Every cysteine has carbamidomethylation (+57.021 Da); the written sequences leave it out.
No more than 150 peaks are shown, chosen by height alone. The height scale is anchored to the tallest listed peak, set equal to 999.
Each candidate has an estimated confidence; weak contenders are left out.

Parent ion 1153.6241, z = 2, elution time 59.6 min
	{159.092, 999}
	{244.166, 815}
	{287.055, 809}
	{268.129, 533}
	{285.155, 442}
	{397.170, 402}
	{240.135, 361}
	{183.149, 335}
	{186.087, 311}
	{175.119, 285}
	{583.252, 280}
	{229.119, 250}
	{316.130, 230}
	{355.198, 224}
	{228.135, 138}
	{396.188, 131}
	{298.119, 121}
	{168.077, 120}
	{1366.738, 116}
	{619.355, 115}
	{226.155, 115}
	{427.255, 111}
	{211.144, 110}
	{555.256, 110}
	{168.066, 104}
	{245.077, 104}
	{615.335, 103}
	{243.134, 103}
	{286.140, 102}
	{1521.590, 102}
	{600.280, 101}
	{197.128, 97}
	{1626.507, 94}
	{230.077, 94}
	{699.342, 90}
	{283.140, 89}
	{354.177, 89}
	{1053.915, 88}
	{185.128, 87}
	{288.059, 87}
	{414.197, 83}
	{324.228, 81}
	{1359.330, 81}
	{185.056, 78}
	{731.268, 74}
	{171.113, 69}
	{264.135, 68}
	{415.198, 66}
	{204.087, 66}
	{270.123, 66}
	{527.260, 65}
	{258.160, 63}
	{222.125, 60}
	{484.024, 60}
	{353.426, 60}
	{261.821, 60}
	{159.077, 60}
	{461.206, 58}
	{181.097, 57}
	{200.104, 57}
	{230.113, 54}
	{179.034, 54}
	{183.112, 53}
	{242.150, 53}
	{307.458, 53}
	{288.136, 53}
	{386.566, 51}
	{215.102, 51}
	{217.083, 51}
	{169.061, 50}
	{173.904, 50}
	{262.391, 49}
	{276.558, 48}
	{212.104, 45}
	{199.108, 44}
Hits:
#1 QGVEWVQIDEPILALELEPK	90%
Modifications: none
Cleavages seen: 8 of 19
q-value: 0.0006
Protein: 5-methyltetrahydropteroyltriglutamate--homocysteine methyltransferase (metE, A0A289GBF6)
Residues: 202-221
Measured neutral mass: 2305.234 Da
Order not shown by the fragments: Q1-G2, Q7-I8, D9-L15, E16-E18, P19-K20
Peak identities:
- y2, 244.166
- y5, 615.335
- y12, 1366.738
- b2, 186.087
- b3, 285.155
- b4, 414.197
- b5, 600.280
- b6, 699.342
- y2-H2O, 226.155
- y3-H2O, 355.198
- b2-H2O, 168.077
- b2-NH3, 169.061
- b3-NH3, 268.129
- b4-H2O, 396.188
- b4-NH3, 397.170
- b5-NH3, 583.252
- int. PI-CO, 183.149
- int. LA, 185.128
- int. PI, 211.144
- int. DE-CO, 217.083
- int. VQ, 228.135
- int. VE, 229.119
- int. QI, 242.150
- int. LE, 243.134
- int. DE, 245.077
- int. GVE, 286.140
- int. EW-CO, 288.136
- int. EW-H2O, 298.119
- int. EW, 316.130
- int. PIL, 324.228
- int. VEW, 415.198
- int. LALE, 427.255
- W immonium, 159.092

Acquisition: The material is from Vibrio anguillarum. For digestion, trypsin was used. Instrument: Q Exactive; fragmentation: HCD.